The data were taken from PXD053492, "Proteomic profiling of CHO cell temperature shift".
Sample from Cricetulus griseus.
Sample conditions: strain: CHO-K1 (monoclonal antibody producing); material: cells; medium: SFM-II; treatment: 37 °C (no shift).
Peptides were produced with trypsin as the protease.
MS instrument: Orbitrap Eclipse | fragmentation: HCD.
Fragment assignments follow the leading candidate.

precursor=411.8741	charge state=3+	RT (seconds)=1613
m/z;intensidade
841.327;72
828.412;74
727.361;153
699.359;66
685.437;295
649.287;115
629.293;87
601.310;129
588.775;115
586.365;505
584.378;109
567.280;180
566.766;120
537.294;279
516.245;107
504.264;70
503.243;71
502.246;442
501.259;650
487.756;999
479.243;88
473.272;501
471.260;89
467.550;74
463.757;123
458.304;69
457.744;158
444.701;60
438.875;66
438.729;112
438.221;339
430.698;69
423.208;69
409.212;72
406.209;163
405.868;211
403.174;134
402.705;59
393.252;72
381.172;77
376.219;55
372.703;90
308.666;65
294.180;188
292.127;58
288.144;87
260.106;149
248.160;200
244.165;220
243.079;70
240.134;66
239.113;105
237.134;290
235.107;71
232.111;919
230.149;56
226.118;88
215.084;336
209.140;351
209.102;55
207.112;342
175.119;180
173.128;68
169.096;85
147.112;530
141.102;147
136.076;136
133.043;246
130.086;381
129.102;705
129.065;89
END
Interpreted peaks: y1-H2O = 129.10, y1-NH3 = 130.09, a1 = 133.04, y1 = 147.11, y2-H2O = 230.15, a2 = 232.11, y2 = 248.16, b2 = 260.11, y6++ = 372.70, y3 = 376.22, b6++ = 381.17, int(MRD) = 403.17, precursor-H2O+++ = 405.87, y7++ = 438.22, y4 = 473.27, y8-NH3++ = 479.24, y8++ = 487.76, int(VMRD) = 502.25, y9++ = 537.29, b5-NH3 = 629.29
ID: C(+57.02)VVMRDPQTK - 0.99
Calculated mass: 1232.6006 Da
Mass error: -0.1 ppm
Cleavage: one end was not made by the enzyme
Residues the ladder does not order: R5-D6